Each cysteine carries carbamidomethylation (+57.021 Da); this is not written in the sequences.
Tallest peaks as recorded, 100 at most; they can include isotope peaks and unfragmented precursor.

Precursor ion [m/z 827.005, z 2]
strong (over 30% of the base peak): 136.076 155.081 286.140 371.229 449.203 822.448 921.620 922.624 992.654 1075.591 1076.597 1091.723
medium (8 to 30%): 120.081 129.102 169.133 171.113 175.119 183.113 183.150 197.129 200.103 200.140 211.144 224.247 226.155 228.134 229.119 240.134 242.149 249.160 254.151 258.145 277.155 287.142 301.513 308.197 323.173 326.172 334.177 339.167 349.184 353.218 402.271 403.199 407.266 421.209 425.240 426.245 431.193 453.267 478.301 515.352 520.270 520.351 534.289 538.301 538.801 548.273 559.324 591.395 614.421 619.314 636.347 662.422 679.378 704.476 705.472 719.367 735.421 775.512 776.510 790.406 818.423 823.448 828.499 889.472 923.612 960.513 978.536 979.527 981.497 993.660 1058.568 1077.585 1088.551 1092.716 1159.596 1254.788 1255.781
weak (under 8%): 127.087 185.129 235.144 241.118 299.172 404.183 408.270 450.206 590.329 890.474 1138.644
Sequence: IN(deam)GLYVAPPIVLALAK [0.95]
Bonds covered: 9 of 15
Stretches of unproven order: I1-N2, P8-I10, A13-K16
Ions assigned: 129.10 [y1-H2O], 136.08 [Y immonium], 200.14 [y2-H2O], 229.12 [b2], 258.15 [a3], 286.14 [b3], 287.14 [b3 13C], 308.20 [int PPI], 334.18 [int GLY], 402.27 [y4], 407.27 [int PPIV], 408.27 [int PPIV 13C], 449.20 [int N(deam)GLY], 450.21 [int N(deam)GLY 13C], 515.35 [y5], 520.35 [int PPIVL], 614.42 [y6], 921.62 [y9], 922.62 [y9 13C], 992.65 [y10], 993.66 [y10 13C], 1091.72 [y11], 1138.64 [b11], 1254.79 [y12], 1255.78 [y12 13C]

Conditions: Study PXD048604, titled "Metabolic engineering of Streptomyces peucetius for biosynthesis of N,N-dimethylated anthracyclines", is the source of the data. The sample was taken from Streptomyces peucetius subsp. caesius. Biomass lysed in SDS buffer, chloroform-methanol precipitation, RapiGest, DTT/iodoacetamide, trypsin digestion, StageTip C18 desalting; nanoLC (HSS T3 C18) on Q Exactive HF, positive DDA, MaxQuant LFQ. Proteins were digested with trypsin. Acquisition: HCD on Q Exactive HF.